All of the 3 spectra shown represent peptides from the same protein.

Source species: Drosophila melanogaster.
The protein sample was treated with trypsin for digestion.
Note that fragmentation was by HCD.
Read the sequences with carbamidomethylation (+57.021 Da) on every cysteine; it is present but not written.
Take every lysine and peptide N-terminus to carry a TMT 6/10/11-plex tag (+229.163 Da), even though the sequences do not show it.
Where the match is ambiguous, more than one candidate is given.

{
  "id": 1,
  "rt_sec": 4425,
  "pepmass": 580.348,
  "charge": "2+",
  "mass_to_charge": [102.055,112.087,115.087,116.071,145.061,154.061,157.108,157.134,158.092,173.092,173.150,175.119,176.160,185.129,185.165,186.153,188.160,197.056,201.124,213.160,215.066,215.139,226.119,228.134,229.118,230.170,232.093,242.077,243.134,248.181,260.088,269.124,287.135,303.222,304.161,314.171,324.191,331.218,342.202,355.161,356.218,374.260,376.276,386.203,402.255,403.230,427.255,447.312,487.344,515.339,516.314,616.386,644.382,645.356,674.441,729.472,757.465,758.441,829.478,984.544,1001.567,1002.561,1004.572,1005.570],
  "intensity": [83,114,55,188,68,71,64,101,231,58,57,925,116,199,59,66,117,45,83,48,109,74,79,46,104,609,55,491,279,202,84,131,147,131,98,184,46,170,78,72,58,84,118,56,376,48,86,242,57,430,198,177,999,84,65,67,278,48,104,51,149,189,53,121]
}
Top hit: TALELVER
Estimated confidence: 0.99
Matched peaks: [(102.055, "imm(E)"), (112.087, "imm(R-NH3)"), (157.108, "y1-H2O"), (157.134, "internal-AL-CO"), (158.092, "y1-NH3"), (175.119, "y1"), (185.129, "internal-AL"), (185.165, "internal-LV-CO"), (201.124, "internal-VE-CO"), (213.160, "internal-LV"), (215.139, "internal-LE-CO"), (229.118, "internal-VE"), (230.170, "cleaved tag"), (243.134, "internal-LE"), (287.135, "y2-NH3"), (303.222, "a1"), (304.161, "y2"), (314.171, "internal-ALE"), (324.191, "internal-ELV-H2O"), (331.218, "b1"), (342.202, "internal-ELV"), (356.218, "internal-LEL"), (374.260, "a2"), (386.203, "y3-NH3"), (402.255, "b2"), (403.230, "y3"), (427.255, "internal-ALEL"), (487.344, "a3"), (515.339, "b3"), (516.314, "y4"), (616.386, "a4"), (644.382, "b4"), (645.356, "y5"), (729.472, "a5"), (757.465, "b5"), (758.441, "y6"), (829.478, "y7")]

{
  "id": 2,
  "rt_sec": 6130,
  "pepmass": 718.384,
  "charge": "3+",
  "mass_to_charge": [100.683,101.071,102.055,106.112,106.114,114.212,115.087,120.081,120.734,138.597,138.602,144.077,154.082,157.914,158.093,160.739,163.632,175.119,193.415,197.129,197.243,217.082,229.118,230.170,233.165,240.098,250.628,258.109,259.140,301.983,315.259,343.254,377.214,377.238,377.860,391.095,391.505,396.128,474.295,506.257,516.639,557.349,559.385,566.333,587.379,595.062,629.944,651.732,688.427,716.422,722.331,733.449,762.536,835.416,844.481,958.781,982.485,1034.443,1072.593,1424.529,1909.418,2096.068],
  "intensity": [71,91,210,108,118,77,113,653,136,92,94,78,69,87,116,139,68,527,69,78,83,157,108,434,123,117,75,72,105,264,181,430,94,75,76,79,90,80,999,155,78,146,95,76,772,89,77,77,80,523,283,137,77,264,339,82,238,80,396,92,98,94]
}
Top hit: IMIEQLDVFLSEETTR
Estimated confidence: 0.99
Matched peaks: [(101.071, "imm(Q)"), (102.055, "imm(E)"), (120.081, "imm(F)"), (158.093, "y1-NH3"), (175.119, "y1"), (217.082, "internal-SE"), (229.118, "internal-LD"), (230.170, "cleaved tag"), (240.098, "internal-EQ-H2O"), (258.109, "internal-EQ"), (259.140, "y2-NH3"), (315.259, "a1"), (343.254, "b1"), (377.214, "y3"), (474.295, "b2"), (506.257, "y4"), (559.385, "a3"), (587.379, "b3"), (688.427, "a4"), (716.422, "b4"), (722.331, "y6"), (835.416, "y7"), (844.481, "b5"), (982.485, "y8"), (1072.593, "b7")]

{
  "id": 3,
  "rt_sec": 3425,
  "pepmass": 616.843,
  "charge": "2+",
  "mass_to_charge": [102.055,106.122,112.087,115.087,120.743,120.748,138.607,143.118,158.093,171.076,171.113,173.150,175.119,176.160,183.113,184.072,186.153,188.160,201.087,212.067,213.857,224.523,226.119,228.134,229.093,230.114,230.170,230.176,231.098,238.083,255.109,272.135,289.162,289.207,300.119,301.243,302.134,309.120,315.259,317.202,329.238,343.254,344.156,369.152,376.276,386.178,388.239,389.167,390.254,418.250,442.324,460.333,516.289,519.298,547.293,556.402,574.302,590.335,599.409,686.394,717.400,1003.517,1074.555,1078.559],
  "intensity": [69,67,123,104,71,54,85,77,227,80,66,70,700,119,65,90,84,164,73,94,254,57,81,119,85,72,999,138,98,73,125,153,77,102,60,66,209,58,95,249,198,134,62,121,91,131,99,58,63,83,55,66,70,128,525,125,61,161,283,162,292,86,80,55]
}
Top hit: STEAVLNNR
Estimated confidence: 0.99
Matched peaks: [(102.055, "imm(E)"), (112.087, "imm(R-NH3)"), (158.093, "y1-NH3"), (175.119, "y1"), (230.170, "cleaved tag"), (272.135, "y2-NH3"), (289.162, "y2"), (289.207, "a1"), (302.134, "internal-TEA"), (317.202, "b1"), (386.178, "y3-NH3"), (390.254, "a2"), (418.250, "b2"), (516.289, "y4"), (519.298, "a3"), (547.293, "b3"), (686.394, "y6"), (717.400, "b5")]

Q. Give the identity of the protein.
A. Zinc finger protein swm (swm, Q9VIV2).

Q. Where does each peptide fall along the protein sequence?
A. IMIEQLDVFLSEETTR (48-63), STEAVLNNR (618-626), TALELVER (782-789).

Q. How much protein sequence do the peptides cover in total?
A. Sequence coverage is 3% (33 of 1062 residues).